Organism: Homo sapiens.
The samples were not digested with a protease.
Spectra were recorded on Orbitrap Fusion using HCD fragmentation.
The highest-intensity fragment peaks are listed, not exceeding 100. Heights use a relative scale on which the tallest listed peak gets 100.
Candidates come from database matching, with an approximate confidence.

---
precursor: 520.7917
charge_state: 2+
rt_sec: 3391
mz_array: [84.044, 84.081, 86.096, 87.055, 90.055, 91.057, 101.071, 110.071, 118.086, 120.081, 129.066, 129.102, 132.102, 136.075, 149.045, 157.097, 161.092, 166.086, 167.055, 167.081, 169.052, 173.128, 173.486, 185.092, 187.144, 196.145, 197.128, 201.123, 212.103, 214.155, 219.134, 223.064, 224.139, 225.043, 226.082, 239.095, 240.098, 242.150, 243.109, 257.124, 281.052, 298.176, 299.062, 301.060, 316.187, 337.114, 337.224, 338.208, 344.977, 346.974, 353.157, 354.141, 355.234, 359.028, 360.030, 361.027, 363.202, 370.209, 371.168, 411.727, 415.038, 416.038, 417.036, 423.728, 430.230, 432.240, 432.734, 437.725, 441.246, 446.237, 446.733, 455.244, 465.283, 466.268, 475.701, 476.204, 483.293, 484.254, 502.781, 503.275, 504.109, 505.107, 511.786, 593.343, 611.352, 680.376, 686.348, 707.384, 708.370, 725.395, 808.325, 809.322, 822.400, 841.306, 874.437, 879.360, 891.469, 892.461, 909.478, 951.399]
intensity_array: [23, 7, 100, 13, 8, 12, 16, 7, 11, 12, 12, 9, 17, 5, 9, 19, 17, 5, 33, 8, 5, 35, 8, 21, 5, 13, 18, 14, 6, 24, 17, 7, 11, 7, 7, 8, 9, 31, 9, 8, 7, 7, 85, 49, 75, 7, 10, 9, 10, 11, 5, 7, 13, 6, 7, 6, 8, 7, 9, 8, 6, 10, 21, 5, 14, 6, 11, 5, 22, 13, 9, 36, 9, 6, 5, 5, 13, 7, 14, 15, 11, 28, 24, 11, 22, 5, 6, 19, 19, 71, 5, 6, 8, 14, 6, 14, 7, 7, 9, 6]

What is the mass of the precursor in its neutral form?
The calculation (m/z − 1.00728) × 2 returns 1039.569 Da.

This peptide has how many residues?
9 amino acid residues.

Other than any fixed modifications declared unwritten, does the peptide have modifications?
None to report.

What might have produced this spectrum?
QIIQQNPSL [confident, 99%]

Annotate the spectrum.
132.10 [y1]; 219.13 [y2]; 316.19 [y3]; 430.23 [y4]; 686.35 [y6]; 242.15 [b2]; 355.23 [b3]; 483.29 [b4]; 611.35 [b5]; 725.40 [b6]; 909.48 [b8]; 201.12 [y2-H2O]; 298.18 [y3-H2O]; 224.14 [b2-H2O]; 337.22 [b3-H2O]; 338.21 [b3-NH3]; 465.28 [b4-H2O]; 466.27 [b4-NH3]; 593.34 [b5-H2O]; 707.38 [b6-H2O]; 708.37 [b6-NH3]; 891.47 [b8-H2O]; 892.46 [b8-NH3]; 101.07 [a1]; 214.16 [a2]; 511.79 [precursor-H2O(2+)]; 370.21 [internal IQQ]; 371.17 [internal QQN]; 484.25 [internal IQQN]; 84.04 [imm. Q-NH3]; 86.10 [imm. L/I]; 87.06 [imm. N]

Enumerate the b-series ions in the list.
b2, b3, b4, b5, b6 and b8.

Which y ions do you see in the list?
y1, y2, y3, y4 and y6.

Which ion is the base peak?
Assignment for m/z 86.096: imm. L/I, i.e. the immonium ion of leucine or isoleucine.

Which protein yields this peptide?
UV excision repair protein RAD23 homolog B (RAD23B, P54727), residues 290 to 298.